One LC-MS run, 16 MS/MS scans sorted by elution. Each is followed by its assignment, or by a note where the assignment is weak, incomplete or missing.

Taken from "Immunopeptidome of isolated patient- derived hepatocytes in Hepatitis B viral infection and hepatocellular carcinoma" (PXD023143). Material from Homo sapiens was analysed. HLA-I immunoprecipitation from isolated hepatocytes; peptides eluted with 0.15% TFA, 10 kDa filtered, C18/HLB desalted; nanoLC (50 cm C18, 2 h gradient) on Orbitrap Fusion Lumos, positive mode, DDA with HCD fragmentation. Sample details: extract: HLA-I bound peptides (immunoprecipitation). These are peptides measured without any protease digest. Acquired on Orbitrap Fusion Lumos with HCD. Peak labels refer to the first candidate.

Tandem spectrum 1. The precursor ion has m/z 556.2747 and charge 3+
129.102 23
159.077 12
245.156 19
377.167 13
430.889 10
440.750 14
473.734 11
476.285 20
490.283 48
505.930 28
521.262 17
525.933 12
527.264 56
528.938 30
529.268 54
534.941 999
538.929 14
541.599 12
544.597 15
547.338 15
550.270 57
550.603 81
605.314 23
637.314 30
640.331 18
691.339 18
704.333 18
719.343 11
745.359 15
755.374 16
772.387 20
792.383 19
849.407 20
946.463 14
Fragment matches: {"377.167": "y4", "691.339": "y7 +ASR", "792.383": "y8 +T", "849.407": "y9 +G", "946.463": "y10 +P", "473.734": "y10++", "704.333": "b6-NH3", "637.314": "b12-NH3++", "772.387": "b15-H2O++", "534.941": "precursor-CH4SO+++", "550.270": "precursor-H2O+++", "550.603": "precursor-NH3+++"}
Possible sequences:
#1 RRM(ox)FGGPGTASRPSSS (prob. 0.90)

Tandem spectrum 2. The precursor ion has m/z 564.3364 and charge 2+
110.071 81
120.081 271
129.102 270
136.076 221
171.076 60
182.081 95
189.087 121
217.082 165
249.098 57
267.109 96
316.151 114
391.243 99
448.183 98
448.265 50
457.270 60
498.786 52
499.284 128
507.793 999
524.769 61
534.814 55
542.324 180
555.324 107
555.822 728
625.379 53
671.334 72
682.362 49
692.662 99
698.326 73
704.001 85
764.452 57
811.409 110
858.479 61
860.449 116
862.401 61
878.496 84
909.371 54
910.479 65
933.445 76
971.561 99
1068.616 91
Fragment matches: none
Possible sequences: unknown

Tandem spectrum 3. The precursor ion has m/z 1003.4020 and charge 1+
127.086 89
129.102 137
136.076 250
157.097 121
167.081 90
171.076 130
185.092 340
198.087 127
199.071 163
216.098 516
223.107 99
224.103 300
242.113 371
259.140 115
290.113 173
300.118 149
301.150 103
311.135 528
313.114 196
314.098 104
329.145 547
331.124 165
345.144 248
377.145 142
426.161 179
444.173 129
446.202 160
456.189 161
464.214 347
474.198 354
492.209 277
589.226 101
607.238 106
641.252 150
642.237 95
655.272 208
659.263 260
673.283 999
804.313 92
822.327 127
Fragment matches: {"345.144": "y2 +YY", "673.283": "y6", "216.098": "b2 +NT", "331.124": "b3 +D", "659.263": "b7", "822.327": "b8 +Y", "655.272": "y6-H2O", "641.252": "b7-H2O", "642.237": "b7-NH3", "804.313": "b8-H2O", "224.103": "internal PSG-H2O", "242.113": "internal PSG", "300.118": "internal DPS", "329.145": "internal PSGS", "492.209": "internal PSGSY", "136.076": "imm. Y"}
Possible sequences:
#1 NTDPSGSYY (prob. 0.99)

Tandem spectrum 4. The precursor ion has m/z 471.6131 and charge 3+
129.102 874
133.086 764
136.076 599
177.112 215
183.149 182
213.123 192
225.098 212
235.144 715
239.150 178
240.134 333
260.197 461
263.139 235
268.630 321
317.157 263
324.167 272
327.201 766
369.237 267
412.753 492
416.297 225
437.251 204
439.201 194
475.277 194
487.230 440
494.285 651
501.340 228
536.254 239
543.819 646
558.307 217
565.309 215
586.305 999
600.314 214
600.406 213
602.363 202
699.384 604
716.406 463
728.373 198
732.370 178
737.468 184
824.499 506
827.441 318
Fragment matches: {"260.197": "y2 +KL", "501.340": "y4 +IQ", "600.406": "y5 +V", "737.468": "y6 +H", "369.237": "y6++", "824.499": "y7 +S", "412.753": "y7++", "494.285": "y8++ +Y", "543.819": "y9++ +V", "327.201": "b4", "324.167": "internal SHV", "437.251": "internal SHVI", "487.230": "internal VYSH", "136.076": "imm. Y"}
Possible sequences:
#1 ALAAVYSHVIQKL (prob. 0.99)

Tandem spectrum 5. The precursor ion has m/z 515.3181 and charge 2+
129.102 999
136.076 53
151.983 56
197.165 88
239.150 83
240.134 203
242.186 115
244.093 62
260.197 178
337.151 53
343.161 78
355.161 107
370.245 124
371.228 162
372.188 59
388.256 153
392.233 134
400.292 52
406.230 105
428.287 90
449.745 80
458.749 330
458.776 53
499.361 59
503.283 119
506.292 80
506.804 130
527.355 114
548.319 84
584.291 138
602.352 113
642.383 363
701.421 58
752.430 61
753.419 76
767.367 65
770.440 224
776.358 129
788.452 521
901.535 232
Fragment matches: {"260.197": "y2 +KL", "388.256": "y3 +Q", "503.283": "y4 +D", "602.352": "y5 +V", "701.421": "y6 +V", "788.452": "y7 +S", "901.535": "y8 +L", "242.186": "b2 +KL", "428.287": "b4 +SV", "527.355": "b5 +V", "642.383": "b6 +D", "770.440": "b7 +Q", "370.245": "y3-H2O", "371.228": "y3-NH3", "752.430": "b7-H2O", "753.419": "b7-NH3", "400.292": "a4", "499.361": "a5", "506.804": "precursor-NH3++", "244.093": "internal DQ", "343.161": "internal VDQ", "372.188": "internal DQK"}
Possible sequences:
#1 KLSVVDQKL (prob. 0.99)

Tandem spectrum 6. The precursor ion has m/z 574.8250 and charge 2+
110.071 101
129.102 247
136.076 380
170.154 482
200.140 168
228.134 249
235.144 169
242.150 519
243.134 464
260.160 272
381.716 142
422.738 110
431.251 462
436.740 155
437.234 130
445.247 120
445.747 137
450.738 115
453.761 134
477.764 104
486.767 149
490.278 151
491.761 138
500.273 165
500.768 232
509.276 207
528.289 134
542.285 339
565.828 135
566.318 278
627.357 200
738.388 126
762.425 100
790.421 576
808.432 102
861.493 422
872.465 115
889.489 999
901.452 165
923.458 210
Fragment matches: {"260.160": "y2 +QL", "528.289": "b4", "627.357": "b5 +V", "790.421": "b6 +Y", "889.489": "b7 +V", "445.247": "b7++", "509.276": "b8++ +Q", "242.150": "y2-H2O", "243.134": "y2-NH3", "872.465": "b7-NH3", "436.740": "b7-NH3++", "500.273": "b8-H2O++", "500.768": "b8-NH3++", "762.425": "a6", "861.493": "a7", "200.140": "internal VQ-CO", "228.134": "internal VQ", "136.076": "imm. Y"}
Possible sequences:
#1 QRKDVYVQL (prob. 0.99)

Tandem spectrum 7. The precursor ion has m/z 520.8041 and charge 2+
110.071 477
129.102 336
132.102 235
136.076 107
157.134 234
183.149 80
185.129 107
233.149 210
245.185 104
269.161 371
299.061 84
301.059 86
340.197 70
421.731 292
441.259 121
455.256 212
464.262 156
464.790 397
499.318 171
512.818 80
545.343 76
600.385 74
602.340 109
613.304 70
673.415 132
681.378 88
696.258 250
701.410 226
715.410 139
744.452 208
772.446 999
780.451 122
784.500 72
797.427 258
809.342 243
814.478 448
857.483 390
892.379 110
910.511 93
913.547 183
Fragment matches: {"132.102": "y1 +L", "269.161": "y2 +H", "340.197": "y3 +A", "602.340": "b5", "701.410": "b6 +V", "772.446": "b7 +A", "455.256": "b8++ +H", "673.415": "a6", "744.452": "a7", "110.071": "imm. H"}
Possible sequences:
#1 ARFVQVAHL (prob. 0.98)

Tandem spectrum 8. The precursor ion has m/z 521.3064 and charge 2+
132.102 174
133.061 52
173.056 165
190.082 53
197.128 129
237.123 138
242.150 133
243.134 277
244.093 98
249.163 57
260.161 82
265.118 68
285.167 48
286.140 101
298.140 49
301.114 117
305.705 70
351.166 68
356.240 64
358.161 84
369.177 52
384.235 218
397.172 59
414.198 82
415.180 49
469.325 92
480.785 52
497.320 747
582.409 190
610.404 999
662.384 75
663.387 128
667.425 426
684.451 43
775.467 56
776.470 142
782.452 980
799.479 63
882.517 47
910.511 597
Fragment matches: {"132.102": "y1 +I", "260.161": "y2 +Q", "285.167": "b2 +RQ", "384.235": "b3 +V", "497.320": "b4 +L", "249.163": "b4++", "610.404": "b5 +L", "305.705": "b5++", "667.425": "b6 +G", "782.452": "b7 +D", "910.511": "b8 +Q", "242.150": "y2-H2O", "243.134": "y2-NH3", "358.161": "y3-NH3", "414.198": "y4-H2O", "415.180": "y4-NH3", "356.240": "a3", "469.325": "a4", "582.409": "a5", "882.517": "a8", "173.056": "internal GD", "244.093": "internal DQ", "286.140": "internal LGD", "301.114": "internal GDQ"}
Possible sequences:
#1 RQVLLGDQI (prob. 0.99)

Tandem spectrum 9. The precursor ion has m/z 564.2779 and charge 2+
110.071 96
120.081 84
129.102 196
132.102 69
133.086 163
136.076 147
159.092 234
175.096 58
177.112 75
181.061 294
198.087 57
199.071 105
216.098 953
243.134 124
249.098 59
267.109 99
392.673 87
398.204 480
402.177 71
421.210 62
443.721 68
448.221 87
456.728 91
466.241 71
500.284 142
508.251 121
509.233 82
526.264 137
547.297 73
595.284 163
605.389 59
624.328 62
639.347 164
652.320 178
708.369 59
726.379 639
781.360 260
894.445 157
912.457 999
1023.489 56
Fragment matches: {"132.102": "y1 +I", "398.204": "y3 +HE", "526.264": "y4 +Q", "639.347": "y5 +L", "726.379": "y6 +S", "912.457": "y7 +W", "456.728": "y7++", "216.098": "b2 +SQ", "402.177": "b3 +W", "243.134": "y2-H2O", "508.251": "y4-H2O", "509.233": "y4-NH3", "708.369": "y6-H2O", "894.445": "y7-H2O", "448.221": "y7-NH3++", "1023.489": "y8-NH3", "198.087": "b2-H2O", "199.071": "b2-NH3", "249.098": "internal HE-H2O", "267.109": "internal HE", "466.241": "internal SLQH", "110.071": "imm. H", "159.092": "imm. W"}
Possible sequences:
#1 SQWSLQHEI (prob. 0.99)

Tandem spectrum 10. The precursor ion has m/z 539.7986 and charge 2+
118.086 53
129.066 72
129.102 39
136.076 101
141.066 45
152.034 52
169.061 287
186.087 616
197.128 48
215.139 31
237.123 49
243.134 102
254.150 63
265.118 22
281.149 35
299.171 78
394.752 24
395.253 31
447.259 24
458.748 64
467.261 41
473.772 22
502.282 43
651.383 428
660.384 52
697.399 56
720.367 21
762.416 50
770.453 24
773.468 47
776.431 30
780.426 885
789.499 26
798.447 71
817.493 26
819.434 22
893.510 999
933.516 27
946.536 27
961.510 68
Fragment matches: {"118.086": "y1 +V", "281.149": "y2 +Y", "651.383": "y5 +LRT", "780.426": "y6 +E", "893.510": "y7 +I", "447.259": "y7++", "186.087": "b2 +GQ", "299.171": "b3 +I", "697.399": "b6 +ELR", "798.447": "b7 +T", "961.510": "b8 +Y", "762.416": "y6-H2O", "502.282": "y8-H2O++", "169.061": "b2-NH3", "770.453": "a7", "933.516": "a8", "215.139": "internal IE-CO", "237.123": "internal TY-CO", "243.134": "internal IE", "265.118": "internal TY", "136.076": "imm. Y"}
Possible sequences:
#1 GQIELRTYV (prob. 0.99)

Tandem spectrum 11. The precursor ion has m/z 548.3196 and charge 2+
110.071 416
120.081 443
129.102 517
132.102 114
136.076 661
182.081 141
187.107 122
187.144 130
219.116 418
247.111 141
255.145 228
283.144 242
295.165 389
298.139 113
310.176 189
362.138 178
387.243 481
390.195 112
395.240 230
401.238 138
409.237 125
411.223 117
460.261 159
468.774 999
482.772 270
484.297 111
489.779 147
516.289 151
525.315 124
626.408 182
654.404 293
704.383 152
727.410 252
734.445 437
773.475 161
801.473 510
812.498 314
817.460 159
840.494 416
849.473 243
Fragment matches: {"132.102": "y1 +L", "295.165": "y2 +Y", "484.297": "b4", "654.404": "b6 +GI", "801.473": "b7 +F", "401.238": "b7++", "482.772": "b8++ +Y", "626.408": "a6", "773.475": "a7", "120.081": "imm. F", "136.076": "imm. Y"}
Possible sequences:
#1 ARQKGIFYL (prob. 0.85)
#2 RQKQLFYL (prob. 0.15)
Probably co-isolated: M(ox)VDPLLTKY, 2+, precursor 548.29. Ions: y1 182.081, b2 247.111, y2 310.176, b3 362.138, y3 411.223, y6 734.445, y7 849.473

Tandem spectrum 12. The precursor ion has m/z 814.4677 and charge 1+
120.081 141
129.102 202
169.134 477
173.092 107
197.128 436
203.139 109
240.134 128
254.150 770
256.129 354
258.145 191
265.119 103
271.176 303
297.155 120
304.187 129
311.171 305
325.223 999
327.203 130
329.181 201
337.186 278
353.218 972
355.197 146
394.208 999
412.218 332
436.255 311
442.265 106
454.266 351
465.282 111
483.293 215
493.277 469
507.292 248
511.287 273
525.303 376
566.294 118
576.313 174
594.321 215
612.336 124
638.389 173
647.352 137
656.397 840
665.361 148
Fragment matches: {"203.139": "y2 +AL", "304.187": "y3 +T", "656.397": "y7", "256.129": "b3 +SAP", "355.197": "b4 +V", "412.218": "b5 +G", "511.287": "b6 +V", "612.336": "b7 +T", "442.265": "y5-H2O", "638.389": "y7-H2O", "337.186": "b4-H2O", "394.208": "b5-H2O", "493.277": "b6-H2O", "594.321": "b7-H2O", "665.361": "b8-H2O", "327.203": "a4", "483.293": "a6", "240.134": "internal GVT-H2O", "254.150": "internal PVG", "258.145": "internal GVT", "329.181": "internal GVTA", "353.218": "internal PVGV", "454.266": "internal PVGVT", "525.303": "internal PVGVTA"}
Possible sequences:
#1 SAPVGVTAL (prob. 0.99)

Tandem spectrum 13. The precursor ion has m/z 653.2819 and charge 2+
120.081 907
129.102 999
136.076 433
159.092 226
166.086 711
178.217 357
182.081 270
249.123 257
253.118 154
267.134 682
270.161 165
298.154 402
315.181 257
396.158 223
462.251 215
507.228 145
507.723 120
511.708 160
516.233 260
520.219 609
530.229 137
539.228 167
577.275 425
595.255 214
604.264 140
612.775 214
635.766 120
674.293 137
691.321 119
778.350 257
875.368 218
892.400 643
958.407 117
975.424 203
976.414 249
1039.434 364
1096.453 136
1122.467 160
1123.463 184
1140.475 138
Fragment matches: {"166.086": "y1 +F", "267.134": "y2 +T", "315.181": "b2 +KW", "462.251": "b3 +F", "577.275": "b4 +D", "691.321": "b5 +N", "778.350": "b6 +S", "892.400": "b7 +N", "1039.434": "b8 +M(ox)", "520.219": "b8++", "1140.475": "b9 +T", "249.123": "y2-H2O", "396.158": "y3-H2O", "298.154": "b2-NH3", "674.293": "b5-NH3", "875.368": "b7-NH3", "511.708": "b8-NH3++", "1122.467": "b9-H2O", "1123.463": "b9-NH3", "120.081": "imm. F", "159.092": "imm. W"}
Possible sequences:
#1 KWFDNSNM(ox)TF (prob. 0.99)

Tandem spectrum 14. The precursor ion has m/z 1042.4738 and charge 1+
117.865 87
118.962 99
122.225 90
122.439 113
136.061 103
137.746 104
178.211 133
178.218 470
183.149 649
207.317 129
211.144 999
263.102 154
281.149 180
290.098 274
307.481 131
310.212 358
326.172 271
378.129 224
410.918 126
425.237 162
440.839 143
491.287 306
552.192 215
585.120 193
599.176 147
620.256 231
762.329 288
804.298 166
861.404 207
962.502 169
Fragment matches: {"281.149": "y2 +VY", "491.287": "y4 +PL", "290.098": "b3 +SSD", "552.192": "b5 +FD", "762.329": "b7 +PL", "861.404": "b8 +V", "310.212": "internal PLV", "326.172": "internal DPL", "378.129": "internal DFD", "425.237": "internal DPLV"}
Possible sequences:
#1 SSDFDPLVY (prob. 0.98)

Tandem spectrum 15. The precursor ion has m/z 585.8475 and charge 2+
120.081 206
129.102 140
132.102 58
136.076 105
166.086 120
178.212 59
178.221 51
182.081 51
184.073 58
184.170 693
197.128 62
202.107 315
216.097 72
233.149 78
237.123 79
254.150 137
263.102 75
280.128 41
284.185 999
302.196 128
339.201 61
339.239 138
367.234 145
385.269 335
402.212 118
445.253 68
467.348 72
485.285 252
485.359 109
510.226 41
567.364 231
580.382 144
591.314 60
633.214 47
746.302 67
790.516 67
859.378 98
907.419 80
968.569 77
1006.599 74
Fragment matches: {"166.086": "y1 +F", "280.128": "y2 +N", "591.314": "y5 +PIT", "339.239": "b3 +KLP", "580.382": "b5 +QL", "790.516": "b7 +PI", "263.102": "y2-NH3", "120.081": "imm. F"}
Possible sequences:
#1 KLPQLPITNF (prob. 0.90)

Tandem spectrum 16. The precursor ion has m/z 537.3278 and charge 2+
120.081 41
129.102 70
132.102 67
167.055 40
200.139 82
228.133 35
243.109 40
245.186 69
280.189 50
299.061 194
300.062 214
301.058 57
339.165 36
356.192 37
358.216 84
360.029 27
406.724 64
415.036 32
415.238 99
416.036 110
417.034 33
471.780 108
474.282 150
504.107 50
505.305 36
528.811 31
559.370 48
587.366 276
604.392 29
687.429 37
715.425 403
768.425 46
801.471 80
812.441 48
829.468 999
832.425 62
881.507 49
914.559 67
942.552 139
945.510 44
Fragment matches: {"132.102": "y1 +L", "245.186": "y2 +L", "474.282": "b4", "587.366": "b5 +L", "715.425": "b6 +Q", "358.216": "b6++", "829.468": "b7 +N", "415.238": "b7++", "942.552": "b8 +L", "471.780": "b8++", "812.441": "b7-NH3", "406.724": "b7-NH3++", "559.370": "a5", "687.429": "a6", "801.471": "a7", "914.559": "a8", "528.811": "precursor-NH3++", "200.139": "internal NL-CO", "228.133": "internal NL", "243.109": "internal QN", "356.192": "internal LQN", "120.081": "imm. F"}
Possible sequences:
#1 ARVFLQNLL (prob. 0.99)